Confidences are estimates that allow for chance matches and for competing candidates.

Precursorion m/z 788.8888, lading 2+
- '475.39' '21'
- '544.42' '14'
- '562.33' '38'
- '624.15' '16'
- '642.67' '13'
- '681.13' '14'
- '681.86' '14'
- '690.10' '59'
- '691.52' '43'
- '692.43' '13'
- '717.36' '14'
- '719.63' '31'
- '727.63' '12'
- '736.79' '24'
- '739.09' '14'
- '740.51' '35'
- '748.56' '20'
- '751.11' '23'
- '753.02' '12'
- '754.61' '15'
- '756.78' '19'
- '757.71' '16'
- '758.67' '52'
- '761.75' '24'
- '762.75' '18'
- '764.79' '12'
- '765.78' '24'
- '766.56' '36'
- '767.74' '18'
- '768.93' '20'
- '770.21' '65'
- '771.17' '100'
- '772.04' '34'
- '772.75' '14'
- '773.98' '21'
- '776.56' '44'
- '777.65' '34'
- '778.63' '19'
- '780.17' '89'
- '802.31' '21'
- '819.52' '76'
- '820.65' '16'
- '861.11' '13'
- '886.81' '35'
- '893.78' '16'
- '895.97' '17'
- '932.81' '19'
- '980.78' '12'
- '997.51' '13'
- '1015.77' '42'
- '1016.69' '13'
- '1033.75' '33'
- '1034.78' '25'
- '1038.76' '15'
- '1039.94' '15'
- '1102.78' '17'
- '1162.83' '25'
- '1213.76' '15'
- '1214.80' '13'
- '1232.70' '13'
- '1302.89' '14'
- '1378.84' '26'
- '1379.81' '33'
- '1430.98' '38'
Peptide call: VVSEETLQESEAQK 99%
PTMs: none; Calculated mass: 1575.7628 Da; Precursor error: +0.2 ppm; Bond coverage: 10 of 13; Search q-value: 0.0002; Observed mass: 1575.763 Da
Fragment ions:
  780.17 precursor-18(2+)
  819.52 y7
  690.10 y12(2+)
  758.67 b7
  691.52 y6
  1015.77 b9
  562.33 y5
  1430.98 b13
  886.81 b8
  1033.75 y9
  1378.84 y12
  1034.78 y9 13C
  1162.83 y10
  475.39 y4
  932.81 y8
  1102.78 b10
  820.65 y7 13C
  1213.76 b11-18
  544.42 b5
  1302.89 b12
  692.43 y6 13C

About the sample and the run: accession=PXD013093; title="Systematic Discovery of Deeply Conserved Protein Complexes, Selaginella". Species: Selaginella moellendorffii. Recorded for this sample: run type: fraction series; material: green tissue; extract: native protein extract, size exclusion chromatography; fraction: SEC fraction 04. Digest: trypsin. For these measurements the instrument was Orbitrap Fusion Lumos. Expect fragment mass errors of up to 0.5 m/z.